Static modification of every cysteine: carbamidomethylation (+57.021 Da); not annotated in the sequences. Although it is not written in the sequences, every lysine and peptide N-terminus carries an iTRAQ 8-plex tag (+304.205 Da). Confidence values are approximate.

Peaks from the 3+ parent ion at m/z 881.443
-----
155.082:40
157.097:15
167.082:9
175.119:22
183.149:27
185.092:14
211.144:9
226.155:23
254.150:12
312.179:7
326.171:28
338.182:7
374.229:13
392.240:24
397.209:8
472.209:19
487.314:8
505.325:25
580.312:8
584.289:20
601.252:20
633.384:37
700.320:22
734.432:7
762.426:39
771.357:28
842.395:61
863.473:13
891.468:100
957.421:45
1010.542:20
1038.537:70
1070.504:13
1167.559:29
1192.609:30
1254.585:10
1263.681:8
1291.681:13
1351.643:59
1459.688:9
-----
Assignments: 155.08 (int PG) | 157.10 (int GV) | 167.08 (int PS-H2O) | 175.12 (y1) | 183.15 (int PL-CO) | 185.09 (int PS) | 211.14 (int PL) | 254.15 (int PGV) | 312.18 (y2) | 326.17 (int PLD) | 392.24 (b1) | 397.21 (int PLDA) | 472.21 (y3) | 487.31 (b2-H2O) | 505.33 (b2) | 584.29 (y10^2) | 601.25 (y4) | 633.38 (b3) | 700.32 (y5) | 734.43 (a4) | 762.43 (b4) | 771.36 (y6) | 842.40 (y7) | 863.47 (a5) | 891.47 (b5) | 957.42 (y8) | 1010.54 (a6) | 1038.54 (b6) | 1070.50 (y9) | 1167.56 (y10) | 1192.61 (b8) | 1254.59 (y11) | 1263.68 (a9) | 1291.68 (b9) | 1351.64 (y12)
What it could be:
1. SLQEEFPGVPSPLDAAVECHR, 0.99
Modified residues: only the fixed ones
Elemental formula: C108[13C]7H180N31[15N]O37S
Calculated mass: 2641.3113 Da
Explained intensity: 94%
Neutral mass: 2641.307 Da
Residues whose order the peaks leave open: P7-G8

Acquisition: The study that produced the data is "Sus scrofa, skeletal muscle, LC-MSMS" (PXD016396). The sample analysed here came from Sus scrofa domesticus. Weaned piglets were fed a control diet (1.31% lysine), a lysine-deficient diet (0.83%), or a lysine-deficient diet followed by rescue with the control level, to test whether satellite cells and the mTORC1 pathway mediate lysine-driven muscle growth. Longissimus dorsi muscle from day 28 was analysed by 8-plex iTRAQ proteomics, with the three diet groups multiplexed in each run. The sample: run type: fraction series; strain: Duroc x Landrace x Large White crossbred; material: longissimus dorsi skeletal muscle; multiplexed diets: control (1.31% lysine), lysine deficiency (0.83% lysine), lysine rescue, pooled reference; fraction: 14. Proteolysis was carried out with trypsin. The mass spectrometer used was Orbitrap Fusion, with HCD as the fragmentation method.